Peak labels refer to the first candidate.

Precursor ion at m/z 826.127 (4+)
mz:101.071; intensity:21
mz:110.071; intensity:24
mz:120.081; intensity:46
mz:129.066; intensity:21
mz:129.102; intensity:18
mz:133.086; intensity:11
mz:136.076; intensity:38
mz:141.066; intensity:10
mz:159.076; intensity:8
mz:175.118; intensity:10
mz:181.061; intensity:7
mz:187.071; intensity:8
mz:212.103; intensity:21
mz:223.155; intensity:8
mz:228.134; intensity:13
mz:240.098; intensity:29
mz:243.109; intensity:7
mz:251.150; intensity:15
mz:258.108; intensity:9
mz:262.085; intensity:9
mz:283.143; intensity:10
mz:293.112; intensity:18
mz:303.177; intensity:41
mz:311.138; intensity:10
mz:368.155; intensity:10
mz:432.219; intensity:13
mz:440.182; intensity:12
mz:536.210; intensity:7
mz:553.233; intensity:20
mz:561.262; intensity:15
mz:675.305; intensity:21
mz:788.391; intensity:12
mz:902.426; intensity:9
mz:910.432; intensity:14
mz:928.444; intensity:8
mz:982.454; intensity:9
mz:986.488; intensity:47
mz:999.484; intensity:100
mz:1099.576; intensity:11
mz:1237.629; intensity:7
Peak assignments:
175.118 → y(1)+
303.177 → y(2)+
432.219 → y(3)+
561.262 → y(4)+
675.305 → y(5)+
788.391 → y(6)+
902.426 → y(7)+
999.484 → y(8)+
187.071 → b(2)+
982.454 → y(8)-NH3+
159.076 → a(2)+
212.103 → internal PN
228.134 → internal LN
240.098 → internal EQ-H2O
243.109 → internal QN
258.108 → internal EQ
262.085 → internal NM[+15.9949]
283.143 → internal FY-CO
293.112 → internal YE
311.138 → internal FY
440.182 → internal FYE
101.071 → Q immonium
120.081 → F immonium
136.076 → Y immonium
Top candidate: ADN[+0.9840]NFNKEQQNAFYEILNM[+15.9949]PNLNEEQR isolated at M+1
Chance of being right: 45%
Could also be: ADNNFNKEQQ[+0.9840]NAFYEILNM[+15.9949]PNLNEEQR isolated at M+1 (10%)
Observed mass: 3300.479 Da (M+1 peak)

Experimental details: The material is from Mus musculus. The sample: strain: Fh1fl/fl cell line; material: cells; genotype: wild type (Fh1 floxed); treatment: normal IgG pull-down; time: 48 hours culture; extract: RIME immunoprecipitation, on-bead tryptic digest. Digestion was done with trypsin. Recorded with HCD fragmentation (instrument: Q Exactive HF).